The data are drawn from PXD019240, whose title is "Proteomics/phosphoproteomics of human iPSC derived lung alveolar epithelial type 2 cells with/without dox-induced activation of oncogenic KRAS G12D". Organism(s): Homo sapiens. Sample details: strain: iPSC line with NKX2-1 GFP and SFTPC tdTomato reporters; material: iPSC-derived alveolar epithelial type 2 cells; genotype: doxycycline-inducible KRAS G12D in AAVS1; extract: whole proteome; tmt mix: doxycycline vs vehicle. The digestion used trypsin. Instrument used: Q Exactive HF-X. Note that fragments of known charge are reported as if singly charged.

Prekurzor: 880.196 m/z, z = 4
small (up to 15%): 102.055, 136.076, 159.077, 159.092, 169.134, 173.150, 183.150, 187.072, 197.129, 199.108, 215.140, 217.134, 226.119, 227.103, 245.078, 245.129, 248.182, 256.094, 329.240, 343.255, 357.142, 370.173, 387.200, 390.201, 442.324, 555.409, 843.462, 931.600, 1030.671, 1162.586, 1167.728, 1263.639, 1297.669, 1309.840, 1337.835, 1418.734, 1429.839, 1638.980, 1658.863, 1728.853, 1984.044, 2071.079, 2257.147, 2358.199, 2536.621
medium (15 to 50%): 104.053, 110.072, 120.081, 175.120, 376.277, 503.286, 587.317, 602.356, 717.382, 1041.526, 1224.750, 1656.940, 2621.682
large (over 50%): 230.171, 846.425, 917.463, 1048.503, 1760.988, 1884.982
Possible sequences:
1) [+229.1629]-C[+57.0215]IVDEAMLTGESVPQMK[+229.1629]EPIEDLSPDR | very likely
Explained intensity: 45%
Backbone bonds with an ion: 12 of 26
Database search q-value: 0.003
Taxon: Homo sapiens
Assigned peaks: 175.12 = y1+, 387.20 = y3+, 587.32 = y5+, 1041.53 = y9+, 1658.86 = y12+, 390.20 = b1+, 503.29 = b2+, 602.36 = b3+, 717.38 = b4+, 846.43 = b5+, 917.46 = b6+, 1048.50 = b7+, 370.17 = y3-NH3+, 843.46 = int(PQMK[+229.1629]E), 102.06 = Imm-E, 104.05 = Imm-M, 230.17 = whole tag